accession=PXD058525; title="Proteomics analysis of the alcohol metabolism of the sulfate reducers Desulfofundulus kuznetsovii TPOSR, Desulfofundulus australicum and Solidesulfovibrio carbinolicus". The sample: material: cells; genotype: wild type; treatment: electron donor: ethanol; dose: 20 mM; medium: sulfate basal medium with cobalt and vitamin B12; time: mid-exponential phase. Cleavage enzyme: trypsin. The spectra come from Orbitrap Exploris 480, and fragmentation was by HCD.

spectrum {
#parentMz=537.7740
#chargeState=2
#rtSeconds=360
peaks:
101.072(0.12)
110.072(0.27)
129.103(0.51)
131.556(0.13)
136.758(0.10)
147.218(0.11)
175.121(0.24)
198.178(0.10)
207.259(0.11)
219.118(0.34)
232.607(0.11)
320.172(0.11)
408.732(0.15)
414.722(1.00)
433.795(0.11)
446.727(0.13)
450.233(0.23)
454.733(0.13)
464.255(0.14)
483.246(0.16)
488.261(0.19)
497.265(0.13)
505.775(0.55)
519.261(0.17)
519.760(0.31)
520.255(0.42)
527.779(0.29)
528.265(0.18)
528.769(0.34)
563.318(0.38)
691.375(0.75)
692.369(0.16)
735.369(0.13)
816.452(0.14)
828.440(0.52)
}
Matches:
#1 M(ox)VHQLSSTR (confidence 99%)
Monoisotopic mass: 1073.5288 Da | Intensity explained: 55% | Bonds covered: 6 of 8 | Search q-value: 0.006 | Protein match: Acyl-CoA dehydrogenase (C3Y92_01775, A0A4P6HGH3) | Position in protein: 235-243
Ions assigned:
ion	m/z
y7++	414.722
y6	691.375
p-CH4SO++	505.775
y7	828.440
y5	563.318
a2	219.118
p-H2O++	528.769
H immonium	110.072
y1	175.121
y4	450.233
y8++	464.255
Q immonium	101.072
b3-CH4SO	320.172